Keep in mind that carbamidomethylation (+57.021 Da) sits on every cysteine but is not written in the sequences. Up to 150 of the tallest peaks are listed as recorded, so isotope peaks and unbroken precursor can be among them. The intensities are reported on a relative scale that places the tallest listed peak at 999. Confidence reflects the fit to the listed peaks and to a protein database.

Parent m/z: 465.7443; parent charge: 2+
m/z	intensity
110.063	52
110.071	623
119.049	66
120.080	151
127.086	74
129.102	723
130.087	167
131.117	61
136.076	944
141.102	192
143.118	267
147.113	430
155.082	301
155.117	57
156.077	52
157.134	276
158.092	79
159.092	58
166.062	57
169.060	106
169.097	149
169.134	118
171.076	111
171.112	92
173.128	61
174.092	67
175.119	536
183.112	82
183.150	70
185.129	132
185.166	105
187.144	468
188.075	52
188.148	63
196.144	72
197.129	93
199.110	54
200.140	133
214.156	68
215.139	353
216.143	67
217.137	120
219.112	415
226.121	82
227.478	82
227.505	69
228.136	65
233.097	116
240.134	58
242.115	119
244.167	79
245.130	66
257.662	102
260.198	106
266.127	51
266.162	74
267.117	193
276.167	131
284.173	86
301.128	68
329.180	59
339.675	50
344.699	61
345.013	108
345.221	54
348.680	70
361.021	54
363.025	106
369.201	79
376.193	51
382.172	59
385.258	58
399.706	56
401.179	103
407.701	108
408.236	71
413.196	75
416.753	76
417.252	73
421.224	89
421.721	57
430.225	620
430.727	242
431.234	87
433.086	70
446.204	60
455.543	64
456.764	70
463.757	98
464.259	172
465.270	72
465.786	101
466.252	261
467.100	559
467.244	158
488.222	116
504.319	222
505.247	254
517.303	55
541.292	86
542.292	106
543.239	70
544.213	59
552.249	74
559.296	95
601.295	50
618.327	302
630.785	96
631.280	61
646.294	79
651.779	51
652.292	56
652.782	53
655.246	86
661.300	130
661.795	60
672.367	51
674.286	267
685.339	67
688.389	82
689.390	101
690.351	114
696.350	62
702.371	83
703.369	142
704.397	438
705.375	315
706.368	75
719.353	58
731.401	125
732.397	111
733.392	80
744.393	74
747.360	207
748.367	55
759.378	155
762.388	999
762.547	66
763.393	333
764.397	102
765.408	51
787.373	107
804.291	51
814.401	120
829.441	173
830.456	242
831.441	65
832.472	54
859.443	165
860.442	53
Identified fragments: 141.10 -> a2 | 158.09 -> y1-NH3 | 169.10 -> b2 | 175.12 -> y1 | 226.12 -> b3 | 242.12 -> internal PGS | 345.22 -> y3 | 421.22 -> y8-H2O^2 | 430.23 -> y8^2 | 430.73 -> y8^2 iso1 | 488.22 -> y4-NH3 | 505.25 -> y4 | 618.33 -> y5 | 705.38 -> y6 | 744.39 -> y7-H2O | 762.39 -> y7 | 763.39 -> y7 iso1 | 764.40 -> y7 iso2 | 859.44 -> y8 | 860.44 -> y8 iso1
Sequences that fit:
1. APGSLCAVR [0.99]
Modified residues: only the fixed ones; Elemental formula: C38H67N13O12S; Calculated mass: 929.4753 Da; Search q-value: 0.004; From protein: Alpha-2-macroglobulin like 1 (A2ML1, F1MB32); Taxon: Bos taurus; Termini: one end was not made by the enzyme

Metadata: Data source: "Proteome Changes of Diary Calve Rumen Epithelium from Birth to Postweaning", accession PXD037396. The analysed material came from Bos taurus. Recorded for this sample: strain: Holstein; material: rumen epithelium. The proteins underwent trypsin digestion. Measured on Q Exactive HF (HCD).